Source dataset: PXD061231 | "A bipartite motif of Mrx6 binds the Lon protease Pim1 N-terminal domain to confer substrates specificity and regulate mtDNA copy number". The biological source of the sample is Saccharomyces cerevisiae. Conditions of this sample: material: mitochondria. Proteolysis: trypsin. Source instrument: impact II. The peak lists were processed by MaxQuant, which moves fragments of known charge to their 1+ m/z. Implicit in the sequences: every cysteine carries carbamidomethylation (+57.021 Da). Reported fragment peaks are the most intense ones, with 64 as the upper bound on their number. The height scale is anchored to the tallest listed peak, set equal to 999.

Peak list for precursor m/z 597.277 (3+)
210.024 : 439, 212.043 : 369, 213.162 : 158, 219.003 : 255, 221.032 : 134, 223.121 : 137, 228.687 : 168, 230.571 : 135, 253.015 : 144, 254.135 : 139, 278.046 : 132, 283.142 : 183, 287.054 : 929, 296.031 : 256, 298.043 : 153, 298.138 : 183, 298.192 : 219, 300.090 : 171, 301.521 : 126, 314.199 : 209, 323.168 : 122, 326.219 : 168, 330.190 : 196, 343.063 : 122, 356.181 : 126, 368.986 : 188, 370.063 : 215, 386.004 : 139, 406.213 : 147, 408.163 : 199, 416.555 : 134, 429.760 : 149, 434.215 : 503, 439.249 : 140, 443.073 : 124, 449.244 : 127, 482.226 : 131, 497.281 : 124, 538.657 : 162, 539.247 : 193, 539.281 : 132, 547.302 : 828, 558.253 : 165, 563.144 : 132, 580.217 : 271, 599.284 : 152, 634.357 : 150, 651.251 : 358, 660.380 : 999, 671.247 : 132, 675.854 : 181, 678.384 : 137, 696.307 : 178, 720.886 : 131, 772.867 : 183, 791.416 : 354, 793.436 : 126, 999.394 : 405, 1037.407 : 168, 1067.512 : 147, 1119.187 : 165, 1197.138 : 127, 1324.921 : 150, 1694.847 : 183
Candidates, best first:
1. (pyro)-QHWESYGQMLLMQR [90%]
Mods: cyclisation to pyroglutamate on the N-terminus
Elemental formula: C79H116N22O22S2
Monoisotopic mass: 1788.8076 Da
Precursor neutral mass: 1788.809 Da
Ion assignments: 660.380 (y5) | 547.302 (y4) | 434.215 (y3) | 999.394 (b8) | 651.251 (b5) | 791.416 (y6)